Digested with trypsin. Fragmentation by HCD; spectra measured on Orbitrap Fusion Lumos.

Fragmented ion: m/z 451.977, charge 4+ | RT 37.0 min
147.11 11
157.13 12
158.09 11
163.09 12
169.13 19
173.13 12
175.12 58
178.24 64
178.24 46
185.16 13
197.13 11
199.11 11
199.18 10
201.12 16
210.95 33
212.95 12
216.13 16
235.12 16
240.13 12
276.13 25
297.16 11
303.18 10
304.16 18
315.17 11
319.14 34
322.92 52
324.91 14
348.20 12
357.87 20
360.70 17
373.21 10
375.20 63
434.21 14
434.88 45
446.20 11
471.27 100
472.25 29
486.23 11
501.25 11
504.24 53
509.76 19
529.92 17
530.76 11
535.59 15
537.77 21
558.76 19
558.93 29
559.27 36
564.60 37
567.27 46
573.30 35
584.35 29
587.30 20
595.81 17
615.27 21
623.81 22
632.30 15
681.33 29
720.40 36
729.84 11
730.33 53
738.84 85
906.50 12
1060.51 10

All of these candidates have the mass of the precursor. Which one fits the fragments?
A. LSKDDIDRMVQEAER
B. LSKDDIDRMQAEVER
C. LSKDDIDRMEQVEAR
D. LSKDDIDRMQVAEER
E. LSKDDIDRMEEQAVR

Candidate A, LSKDDIDRMVQEAER.

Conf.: confident
Labelled peaks: 158.09 y1-NH3, 173.13 a2, 175.12 y1, 201.12 b2, 216.13 internal-SK, 304.16 y2, 315.17 b8+++, 375.20 y3, 472.25 b8++, 486.23 y4-H2O, 501.25 b13+++, 504.24 y4, 509.76 y8++, 535.59 y13+++, 537.77 b9++, 558.76 y9-NH3++, 559.27 b5, 564.60 y14+++, 567.27 y9++, 587.30 b10++, 615.27 y5-NH3, 623.81 y10++, 632.30 y5, 681.33 y11++, 729.84 y12-H2O++, 730.33 y12-NH3++, 738.84 y12++